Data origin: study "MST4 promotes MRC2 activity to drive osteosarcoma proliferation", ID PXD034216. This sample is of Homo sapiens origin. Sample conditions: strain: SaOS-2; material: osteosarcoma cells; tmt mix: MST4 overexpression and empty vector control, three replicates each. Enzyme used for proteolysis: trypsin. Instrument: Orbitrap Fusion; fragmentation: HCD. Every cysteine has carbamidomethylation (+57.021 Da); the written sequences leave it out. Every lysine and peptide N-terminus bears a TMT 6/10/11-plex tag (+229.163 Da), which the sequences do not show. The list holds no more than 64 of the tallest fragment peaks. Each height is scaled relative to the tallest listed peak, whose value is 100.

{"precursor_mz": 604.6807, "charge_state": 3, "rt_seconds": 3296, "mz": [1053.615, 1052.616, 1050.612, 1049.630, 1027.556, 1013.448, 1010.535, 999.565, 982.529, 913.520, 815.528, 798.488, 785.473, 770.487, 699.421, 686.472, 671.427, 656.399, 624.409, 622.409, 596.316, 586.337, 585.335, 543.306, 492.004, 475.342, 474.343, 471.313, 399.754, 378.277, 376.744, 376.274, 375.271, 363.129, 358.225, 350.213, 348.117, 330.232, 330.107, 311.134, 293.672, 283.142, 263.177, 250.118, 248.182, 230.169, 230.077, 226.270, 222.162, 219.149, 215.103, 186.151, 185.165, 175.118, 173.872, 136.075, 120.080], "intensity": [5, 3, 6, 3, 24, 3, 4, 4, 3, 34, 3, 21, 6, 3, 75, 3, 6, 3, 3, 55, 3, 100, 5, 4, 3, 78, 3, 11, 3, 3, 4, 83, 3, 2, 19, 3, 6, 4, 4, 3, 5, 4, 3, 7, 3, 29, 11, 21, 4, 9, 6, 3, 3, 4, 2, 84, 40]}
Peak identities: Imm-F (120.080), Imm-Y (136.075), int. VD (215.103), int. DN (230.077), tag ion (230.169), a1 (330.232), b1 (358.225), y1 (376.274), b2 (471.313), y2 (475.342), b3 (586.337), y3 (622.409), a4 (671.427), b4 (699.421), y4 (785.473), b5 (798.488), b6 (913.520), a7 (999.565), b7-NH3 (1010.535), b7 (1027.556)
Candidate peptides: {"QIDLVDNYFVK": "99%"}
Calculated mass: 1811.0235 Da
Error: -1.8 ppm
Matched intensity: 82%
Taxon: Homo sapiens
Residues the ladder does not order: none